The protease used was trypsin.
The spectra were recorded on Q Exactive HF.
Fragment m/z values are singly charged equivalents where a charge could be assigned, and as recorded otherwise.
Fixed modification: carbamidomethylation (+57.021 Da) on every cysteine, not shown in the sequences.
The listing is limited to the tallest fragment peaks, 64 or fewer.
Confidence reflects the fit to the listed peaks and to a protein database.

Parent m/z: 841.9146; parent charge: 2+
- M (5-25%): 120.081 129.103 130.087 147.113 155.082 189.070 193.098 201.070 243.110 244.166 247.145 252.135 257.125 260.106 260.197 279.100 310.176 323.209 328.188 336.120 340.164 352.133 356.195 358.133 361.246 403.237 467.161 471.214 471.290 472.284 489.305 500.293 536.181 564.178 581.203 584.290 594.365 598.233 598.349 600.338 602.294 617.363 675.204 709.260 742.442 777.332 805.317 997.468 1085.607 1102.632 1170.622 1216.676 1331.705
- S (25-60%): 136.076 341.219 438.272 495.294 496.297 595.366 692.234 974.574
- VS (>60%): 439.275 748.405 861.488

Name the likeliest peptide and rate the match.
MGYDNQIIMQQTLK (99%)

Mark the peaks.
129.10 -> y1-H2O+ | 130.09 -> y1-NH3+ | 136.08 -> imm Y | 147.11 -> y1+ | 189.07 -> b2+ | 243.11 -> internal NQ | 257.13 -> internal QQ | 260.11 -> internal MQ | 260.20 -> y2+ | 279.10 -> internal YD | 336.12 -> internal GYD | 352.13 -> b3+ | 356.20 -> internal NQI | 361.25 -> y3+ | 467.16 -> b4+ | 471.29 -> y4-H2O+ | 489.31 -> y4+ | 564.18 -> b5-NH3+ | 581.20 -> b5+ | 600.34 -> y5-NH3+ | 617.36 -> y5+ | 692.23 -> b6-NH3+ | 709.26 -> b6+ | 748.41 -> y6+ | 805.32 -> b7-NH3+ | 861.49 -> y7+ | 974.57 -> y8+ | 1085.61 -> y9-NH3+ | 1102.63 -> y9+ | 1216.68 -> y10+ | 1331.71 -> y11+

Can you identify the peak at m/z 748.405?
The identity of the m/z 748.405 peak is y6+: the last 6 residues (MQQTLK), charge 1+.